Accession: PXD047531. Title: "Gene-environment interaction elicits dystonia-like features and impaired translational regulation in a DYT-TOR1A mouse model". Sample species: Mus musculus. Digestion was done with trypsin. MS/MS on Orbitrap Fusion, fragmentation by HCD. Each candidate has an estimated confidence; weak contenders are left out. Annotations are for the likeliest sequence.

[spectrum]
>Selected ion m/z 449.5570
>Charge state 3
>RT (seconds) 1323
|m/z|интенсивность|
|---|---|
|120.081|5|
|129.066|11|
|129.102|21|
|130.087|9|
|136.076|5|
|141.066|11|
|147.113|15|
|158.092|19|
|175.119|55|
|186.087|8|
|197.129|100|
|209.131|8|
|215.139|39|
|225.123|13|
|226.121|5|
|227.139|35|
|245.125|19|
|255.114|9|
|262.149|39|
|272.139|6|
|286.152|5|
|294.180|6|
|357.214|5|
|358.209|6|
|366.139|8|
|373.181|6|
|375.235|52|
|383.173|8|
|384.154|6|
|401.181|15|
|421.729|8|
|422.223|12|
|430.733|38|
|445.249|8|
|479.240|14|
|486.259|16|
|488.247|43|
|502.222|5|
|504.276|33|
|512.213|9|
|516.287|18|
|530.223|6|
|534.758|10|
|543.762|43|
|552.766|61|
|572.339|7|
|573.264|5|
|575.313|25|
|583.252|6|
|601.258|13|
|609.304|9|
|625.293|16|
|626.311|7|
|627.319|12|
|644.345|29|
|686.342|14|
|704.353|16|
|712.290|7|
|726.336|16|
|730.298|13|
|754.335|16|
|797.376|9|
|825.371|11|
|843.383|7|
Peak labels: 175.119 -> y1 +R | 262.149 -> y2 +S | 375.235 -> y3 +L | 504.276 -> y4 +E | 575.313 -> y5 +A | 704.353 -> y6 +E | 430.733 -> y7^2 +R | 488.247 -> y8^2 +D | 552.766 -> y9^2 +E | 609.304 -> y10^2 +L | 843.383 -> b7 | 158.092 -> y1-NH3 | 245.125 -> y2-NH3 | 358.209 -> y3-NH3 | 686.342 -> y6-H2O | 421.729 -> y7-H2O^2 | 422.223 -> y7-NH3^2 | 479.240 -> y8-H2O^2 | 543.762 -> y9-H2O^2 | 225.123 -> b2-H2O | 625.293 -> b5-H2O | 754.335 -> b6-H2O | 825.371 -> b7-H2O | 215.139 -> a2 | 286.152 -> internal RE | 530.223 -> internal EDRE
Proposed peptides: {"ELEDREAELSR": "almost certain"}
Modified residues: none
Theoretical neutral mass: 1345.6474 Da
Intensity explained: 56%
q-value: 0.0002
Protein: MICOS complex subunit Mic25 (Chchd6, Q91VN4)
Order taken from the database: none